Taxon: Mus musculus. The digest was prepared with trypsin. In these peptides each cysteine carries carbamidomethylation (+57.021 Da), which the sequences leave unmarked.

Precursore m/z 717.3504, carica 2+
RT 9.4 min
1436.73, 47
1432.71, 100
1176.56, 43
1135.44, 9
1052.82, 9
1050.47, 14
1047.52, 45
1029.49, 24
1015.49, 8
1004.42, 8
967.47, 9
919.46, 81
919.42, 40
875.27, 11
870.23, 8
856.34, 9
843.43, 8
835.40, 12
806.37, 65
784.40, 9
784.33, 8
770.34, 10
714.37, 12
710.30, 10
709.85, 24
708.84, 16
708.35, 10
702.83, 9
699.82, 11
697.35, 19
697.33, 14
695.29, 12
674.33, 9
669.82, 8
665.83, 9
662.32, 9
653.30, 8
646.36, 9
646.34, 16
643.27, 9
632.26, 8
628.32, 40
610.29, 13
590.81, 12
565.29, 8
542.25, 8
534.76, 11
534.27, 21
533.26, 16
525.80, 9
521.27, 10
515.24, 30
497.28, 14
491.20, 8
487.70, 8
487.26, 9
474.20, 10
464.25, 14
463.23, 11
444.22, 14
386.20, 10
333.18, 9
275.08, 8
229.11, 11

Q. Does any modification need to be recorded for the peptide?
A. No, none to report.

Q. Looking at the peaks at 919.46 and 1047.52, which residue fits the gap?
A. The residue matching the gap of 128.06 is glutamine (Q), residue mass 128.06.

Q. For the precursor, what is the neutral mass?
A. The expression (m/z − 1.00728) × 2 evaluates to 1432.686 Da.

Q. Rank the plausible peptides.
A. SAVEQLCLAESAR, 99%

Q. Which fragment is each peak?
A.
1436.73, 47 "?"
1432.71, 100 "?"
1176.56, 43 "y(10)"
1135.44, 9 "?"
1052.82, 9 "?"
1050.47, 14 "?"
1047.52, 45 "y(9)"
1029.49, 24 "y(9)-H2O"
1015.49, 8 "?"
1004.42, 8 "?"
967.47, 9 "?"
919.46, 81 "y(8)"
919.42, 40 "?"
875.27, 11 "?"
870.23, 8 "?"
856.34, 9 "?"
843.43, 8 "?"
835.40, 12 "?"
806.37, 65 "y(7)"
784.40, 9 "?"
784.33, 8 "?"
770.34, 10 "b(7)-H2O"
714.37, 12 "?"
710.30, 10 "?"
709.85, 24 "?"
708.84, 16 "precursor-NH3^2+"
708.35, 10 "precursor-H2O^2+"
702.83, 9 "?"
699.82, 11 "?"
697.35, 19 "?"
697.33, 14 "?"
695.29, 12 "?"
674.33, 9 "?"
669.82, 8 "?"
665.83, 9 "?"
662.32, 9 "?"
653.30, 8 "?"
646.36, 9 "y(6)"
646.34, 16 "?"
643.27, 9 "?"
632.26, 8 "?"
628.32, 40 "b(6)"
610.29, 13 "?"
590.81, 12 "?"
565.29, 8 "?"
542.25, 8 "?"
534.76, 11 "?"
534.27, 21 "?"
533.26, 16 "y(5)"
525.80, 9 "?"
521.27, 10 "?"
515.24, 30 "b(5)"
497.28, 14 "?"
491.20, 8 "?"
487.70, 8 "?"
487.26, 9 "?"
474.20, 10 "internal-CLAE"
464.25, 14 "?"
463.23, 11 "?"
444.22, 14 "y(4)-H2O"
386.20, 10 "?"
333.18, 9 "y(3)"
275.08, 8 "?"
229.11, 11 "?"

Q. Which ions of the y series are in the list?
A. y3, y5, y6, y7, y8, y9 and y10.

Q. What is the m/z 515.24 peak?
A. The signal at m/z 515.24 corresponds to b(5), namely the first 5 residues (SAVEQ), charge 1+.

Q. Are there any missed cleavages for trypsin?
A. Missed sites: 0.